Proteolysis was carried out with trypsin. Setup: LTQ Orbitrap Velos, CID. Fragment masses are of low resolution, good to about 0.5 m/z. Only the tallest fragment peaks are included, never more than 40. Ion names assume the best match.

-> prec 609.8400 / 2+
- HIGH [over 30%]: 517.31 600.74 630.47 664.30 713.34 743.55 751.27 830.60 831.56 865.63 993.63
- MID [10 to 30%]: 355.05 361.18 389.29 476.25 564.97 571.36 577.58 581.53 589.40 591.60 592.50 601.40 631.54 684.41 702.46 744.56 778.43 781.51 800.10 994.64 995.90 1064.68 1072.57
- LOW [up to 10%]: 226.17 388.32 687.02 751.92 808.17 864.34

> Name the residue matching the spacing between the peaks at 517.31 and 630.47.
The peaks are 113.16 apart, matching leucine or isoleucine (L/I) with residue mass 113.08.

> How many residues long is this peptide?
A total of 11 residues.

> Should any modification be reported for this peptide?
No modification to report.

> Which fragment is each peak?
y3: 388.32
y4: 517.31
y5: 630.47
y6: 743.55
y7: 830.60
y8: 993.63
y9: 1064.68
y10 2+: 581.53
b3: 226.17
b4: 389.29
b5: 476.25
b6: 589.40
b7: 702.46
b10: 1072.57
b6-H2O: 571.36
b7-H2O: 684.41
a4: 361.18
p-H2O 2+: 600.74
y5 isotope: 631.54
y6 isotope: 744.56
y8 isotope: 994.64

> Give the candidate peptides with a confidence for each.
{"GPAYSIIEQIK": 0.99}

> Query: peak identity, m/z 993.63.
For m/z 993.63, the assignment is y8: the last 8 residues (YSIIEQIK), charge 1+.

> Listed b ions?
b3, b4, b5, b6, b7 and b10.